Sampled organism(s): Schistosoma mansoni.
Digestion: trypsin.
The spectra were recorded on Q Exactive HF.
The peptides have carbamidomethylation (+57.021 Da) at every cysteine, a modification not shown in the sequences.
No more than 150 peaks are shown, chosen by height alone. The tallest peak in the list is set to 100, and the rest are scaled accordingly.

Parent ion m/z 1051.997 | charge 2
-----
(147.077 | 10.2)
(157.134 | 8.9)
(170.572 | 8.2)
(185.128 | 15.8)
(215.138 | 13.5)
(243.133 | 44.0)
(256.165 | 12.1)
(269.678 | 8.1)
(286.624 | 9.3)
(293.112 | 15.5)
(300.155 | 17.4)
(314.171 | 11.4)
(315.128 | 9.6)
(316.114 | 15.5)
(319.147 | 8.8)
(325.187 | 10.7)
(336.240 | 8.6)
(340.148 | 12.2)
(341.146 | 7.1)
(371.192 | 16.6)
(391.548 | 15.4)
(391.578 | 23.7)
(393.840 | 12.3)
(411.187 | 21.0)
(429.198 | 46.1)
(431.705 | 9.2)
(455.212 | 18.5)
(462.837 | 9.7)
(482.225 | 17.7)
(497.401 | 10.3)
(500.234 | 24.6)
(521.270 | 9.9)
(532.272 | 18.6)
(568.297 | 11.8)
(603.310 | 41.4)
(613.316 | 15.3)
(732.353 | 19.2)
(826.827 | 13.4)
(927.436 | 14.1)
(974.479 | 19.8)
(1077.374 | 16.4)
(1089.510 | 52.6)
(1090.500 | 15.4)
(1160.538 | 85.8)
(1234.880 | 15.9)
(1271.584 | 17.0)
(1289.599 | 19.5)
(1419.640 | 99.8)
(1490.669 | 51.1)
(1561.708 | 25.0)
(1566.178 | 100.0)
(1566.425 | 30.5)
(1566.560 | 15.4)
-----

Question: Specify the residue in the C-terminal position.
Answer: K = lysine.

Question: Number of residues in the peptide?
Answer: 20 residues long.

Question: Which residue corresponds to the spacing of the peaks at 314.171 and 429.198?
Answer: Between the peaks lies a gap of 115.027, matching aspartate (D), for which the residue mass is 115.027.

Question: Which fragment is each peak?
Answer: 532.272: y5; 603.310: y6; 732.353: y7; 974.479: y9; 1089.510: y10; 1160.538: y11; 1419.640: y13; 1490.669: y14; 1561.708: y15; 243.133: b2; 314.171: b3; 429.198: b4; 613.316: b6; 1271.584: y12-NH3; 411.187: b4-H2O; 215.138: a2; 157.134: int. LA-CO; 185.128: int. LA; 256.165: int. LAA; 300.155: int. ADL; 315.128: int. QAD; 316.114: int. EAD; 371.192: int. ADLA

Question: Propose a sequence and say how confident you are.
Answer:
#1 LEADLAAMQADLEEAANEAK	0.99

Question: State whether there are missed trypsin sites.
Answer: It has none.